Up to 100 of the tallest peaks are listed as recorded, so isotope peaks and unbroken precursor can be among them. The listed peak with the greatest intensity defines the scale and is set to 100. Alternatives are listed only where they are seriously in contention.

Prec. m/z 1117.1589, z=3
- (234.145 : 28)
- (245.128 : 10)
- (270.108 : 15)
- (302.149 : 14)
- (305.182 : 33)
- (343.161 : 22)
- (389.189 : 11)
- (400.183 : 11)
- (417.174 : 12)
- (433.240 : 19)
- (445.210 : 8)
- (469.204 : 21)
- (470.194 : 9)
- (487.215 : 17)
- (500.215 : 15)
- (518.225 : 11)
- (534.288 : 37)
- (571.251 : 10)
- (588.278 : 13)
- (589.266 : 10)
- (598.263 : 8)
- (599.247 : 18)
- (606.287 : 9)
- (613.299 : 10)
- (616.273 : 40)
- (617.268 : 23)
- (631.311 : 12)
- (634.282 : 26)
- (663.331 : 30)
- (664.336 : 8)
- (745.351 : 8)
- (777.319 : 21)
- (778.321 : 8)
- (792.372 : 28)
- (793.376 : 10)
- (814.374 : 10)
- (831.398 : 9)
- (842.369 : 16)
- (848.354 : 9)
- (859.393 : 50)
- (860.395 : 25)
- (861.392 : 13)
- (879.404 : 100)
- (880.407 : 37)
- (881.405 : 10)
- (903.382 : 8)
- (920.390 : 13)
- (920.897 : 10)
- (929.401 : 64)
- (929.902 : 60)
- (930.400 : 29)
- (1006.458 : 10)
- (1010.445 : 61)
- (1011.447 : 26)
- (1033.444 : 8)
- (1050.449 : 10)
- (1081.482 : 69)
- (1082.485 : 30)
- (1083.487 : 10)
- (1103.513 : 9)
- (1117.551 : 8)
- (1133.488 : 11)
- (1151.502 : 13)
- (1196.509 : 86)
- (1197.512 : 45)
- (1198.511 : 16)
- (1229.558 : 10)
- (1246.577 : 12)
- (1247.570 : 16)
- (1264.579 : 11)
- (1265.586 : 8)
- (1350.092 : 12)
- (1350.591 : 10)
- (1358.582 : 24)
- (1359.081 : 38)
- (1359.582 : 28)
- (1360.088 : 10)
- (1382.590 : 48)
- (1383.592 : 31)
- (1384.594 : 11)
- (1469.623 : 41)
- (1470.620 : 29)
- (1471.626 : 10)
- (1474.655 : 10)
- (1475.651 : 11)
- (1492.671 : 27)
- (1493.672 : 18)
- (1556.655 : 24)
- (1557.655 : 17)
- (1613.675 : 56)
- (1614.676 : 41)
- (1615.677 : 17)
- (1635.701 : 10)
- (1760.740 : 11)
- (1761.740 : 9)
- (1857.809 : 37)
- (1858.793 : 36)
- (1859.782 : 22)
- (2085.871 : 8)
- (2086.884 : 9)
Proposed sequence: NVEGSFPGDFTLGGNPFGSSWDAMSEETQASK (confident)
Chemical formula: C145H209N37O53S
Calculated monoisotopic mass: 3348.4517 Da
Cleavages seen: 24 of 31
Order not shown by the fragments: N1-E3, P7-D9, G13-N15, S31-K32
Fragment assignments:
ion	m/z
y2	234.15
y3	305.18
y4	433.24
y5	534.29
y6	663.33
y7	792.37
y8	879.40
y9	1010.45
y10	1081.48
y11	1196.51
y12	1382.59
y13	1469.62
y14	1556.66
y15	1613.68
y16	1760.74
y17	1857.81
y17²⁺	929.40
y20	2085.87
y26²⁺	1358.58
y28²⁺	1475.65
b3	343.16
b4	400.18
b5	487.22
b6	634.28
b9	903.38
b10	1050.45
b11	1151.50
b12	1264.58
b15	1492.67
y17-H2O²⁺	920.39
b5-H2O	469.20
b6-H2O	616.27
b11-H2O	1133.49
b12-H2O	1246.58
b15-H2O	1474.66
a6	606.29
internal FP	245.13
internal PGD	270.11
internal FPG	302.15
internal FPGD	417.17
internal PGDFT	518.23
internal PGDFTL	631.31
y6 M+1	664.34
y7 M+1	793.38
y8 M+1	880.41
y8 M+2	881.41
y17-H2O²⁺ M+1	920.90
y17²⁺ M+1	929.90
y17²⁺ M+2	930.40
y9 M+1	1011.45
y10 M+1	1082.49
y10 M+2	1083.49
y11 M+1	1197.51
y11 M+2	1198.51
b12 M+1	1265.59
y26²⁺ M+1	1359.08
y26²⁺ M+2	1359.58
y26²⁺ M+3	1360.09
y12 M+1	1383.59
y12 M+2	1384.59
y13 M+1	1470.62
y13 M+2	1471.63
b15 M+1	1493.67
y14 M+1	1557.66
y15 M+1	1614.68
y15 M+2	1615.68
y16 M+1	1761.74
y20 M+1	2086.88

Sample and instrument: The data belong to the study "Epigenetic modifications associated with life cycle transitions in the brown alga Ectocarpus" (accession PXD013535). Organism: Ectocarpus siliculosus. Experimental condition: strain: Ec32; material: histones from isolated nuclei; extract: acid-extracted histones, SDS-PAGE gel band, protease digest. Proteins were digested with trypsin. Acquired on Q Exactive HF-X with HCD.